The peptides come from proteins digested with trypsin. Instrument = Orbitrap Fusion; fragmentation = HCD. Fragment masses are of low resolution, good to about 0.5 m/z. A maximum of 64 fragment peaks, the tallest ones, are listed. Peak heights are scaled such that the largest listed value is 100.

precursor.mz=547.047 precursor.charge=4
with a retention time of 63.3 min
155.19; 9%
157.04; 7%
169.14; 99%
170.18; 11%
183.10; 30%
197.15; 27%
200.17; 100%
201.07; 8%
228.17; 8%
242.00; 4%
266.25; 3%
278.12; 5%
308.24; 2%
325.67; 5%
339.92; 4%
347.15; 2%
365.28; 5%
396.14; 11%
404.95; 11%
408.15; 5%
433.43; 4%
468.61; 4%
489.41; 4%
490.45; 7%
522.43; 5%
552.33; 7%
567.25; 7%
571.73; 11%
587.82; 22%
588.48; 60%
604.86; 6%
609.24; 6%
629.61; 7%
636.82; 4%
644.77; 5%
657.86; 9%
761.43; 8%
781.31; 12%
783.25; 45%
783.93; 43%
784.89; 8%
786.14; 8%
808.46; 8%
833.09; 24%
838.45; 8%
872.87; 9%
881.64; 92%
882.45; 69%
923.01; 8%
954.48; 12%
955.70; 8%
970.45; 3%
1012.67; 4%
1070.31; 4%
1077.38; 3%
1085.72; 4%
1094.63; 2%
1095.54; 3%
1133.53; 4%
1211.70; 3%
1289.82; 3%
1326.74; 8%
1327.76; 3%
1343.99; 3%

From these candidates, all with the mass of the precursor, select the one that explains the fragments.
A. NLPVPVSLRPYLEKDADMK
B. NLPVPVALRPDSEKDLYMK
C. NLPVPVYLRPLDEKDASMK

Best fit: C
Ion types: b and y; matched: 12 for A, 12 for B and 21 for C.

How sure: 99%
Explained peaks:
mz,ion
183.10,y3++
200.17,a2
228.17,b2
278.12,y2
347.15,y3-H2O
365.28,y3
396.14,a4
404.95,y7++
567.25,y10++
588.48,y15+++
783.25,b7 or y13++
808.46,y7
833.09,y14++
872.87,y15-NH3++ or y15-H2O++
881.64,y15++
954.48,b17++
1133.53,y10